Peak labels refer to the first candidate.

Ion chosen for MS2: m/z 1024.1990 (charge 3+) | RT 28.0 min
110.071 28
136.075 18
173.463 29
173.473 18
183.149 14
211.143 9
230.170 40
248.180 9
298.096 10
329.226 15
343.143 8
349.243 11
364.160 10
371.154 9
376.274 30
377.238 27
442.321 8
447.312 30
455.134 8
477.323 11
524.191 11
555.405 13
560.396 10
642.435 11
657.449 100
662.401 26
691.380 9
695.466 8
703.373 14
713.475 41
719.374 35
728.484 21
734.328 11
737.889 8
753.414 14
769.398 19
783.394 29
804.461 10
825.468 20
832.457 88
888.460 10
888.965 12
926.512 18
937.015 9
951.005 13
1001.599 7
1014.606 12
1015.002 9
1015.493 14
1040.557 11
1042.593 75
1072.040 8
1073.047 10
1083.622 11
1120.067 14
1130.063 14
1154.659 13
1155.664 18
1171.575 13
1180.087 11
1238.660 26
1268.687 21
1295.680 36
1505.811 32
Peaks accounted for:
m/z 376.274: y1
m/z 477.323: y2
m/z 662.401: y4
m/z 825.468: y5
m/z 926.512: y6
m/z 1040.557: y7
m/z 1238.660: y9
m/z 1295.680: y10
m/z 1505.811: y12
m/z 753.414: y12++
m/z 1015.002: y16++
m/z 1120.067: y18++
m/z 377.238: b1
m/z 719.374: b4
m/z 832.457: b5
m/z 1042.593: b7
m/z 1268.687: b9
m/z 703.373: b10++
m/z 783.394: b11++
m/z 888.460: b13++
m/z 1073.047: b17++
m/z 349.243: a1
m/z 691.380: a4
m/z 804.461: a5
m/z 183.149: int IP-CO
m/z 211.143: int IP
m/z 298.096: int HC[Carbamidomethyl]
m/z 343.143: int PNM
m/z 364.160: int PEH
m/z 524.191: int PEHC[Carbamidomethyl]
m/z 734.328: int PIPEHC[Carbamidomethyl]
m/z 110.071: immonium H
m/z 136.075: immonium Y
m/z 230.170: whole tag
m/z 888.965: b13++ M+1
Candidate peptides:
  [TMT6plex]-FPNMIPIPEHC[Carbamidomethyl]PLGPTNTYGQTK[TMT6plex], very high, 99%
Mods: a TMT 6/10/11-plex tag on the N-terminus, carbamidomethylation on C11 and a TMT 6/10/11-plex tag on K23 | Molecular formula: C133[13C]8H218N32[15N]2O38S2 | Calculated monoisotopic mass: 3069.5822 Da | Bonds covered: 15 of 22 | Protein: UDP-glucose 4-epimerase (CTHT_0037640, G0S804) | Organism: Chaetomium thermophilum | Observed mass: 3069.575 Da | Order not fixed by the main ion series: P2-M4, P6-I7, P8-E9, P12-L13, P15-T16, G20-Q21

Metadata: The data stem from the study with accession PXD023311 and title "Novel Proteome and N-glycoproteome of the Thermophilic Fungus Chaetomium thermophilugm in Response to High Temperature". In terms of species, the sample is from Thermochaetoides thermophila. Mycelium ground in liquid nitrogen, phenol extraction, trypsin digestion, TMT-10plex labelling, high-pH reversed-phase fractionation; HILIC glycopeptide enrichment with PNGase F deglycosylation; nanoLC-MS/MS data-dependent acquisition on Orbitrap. Recorded for this sample: strain: CGMCC 3.17990; material: mycelium; medium: CCM medium; time: 3 days growth; temperature: 30, 50 and 55 °C mixed in one TMT set; fraction: 2. Cleavage enzyme: trypsin. Data were collected with HCD fragmentation on Q Exactive Plus.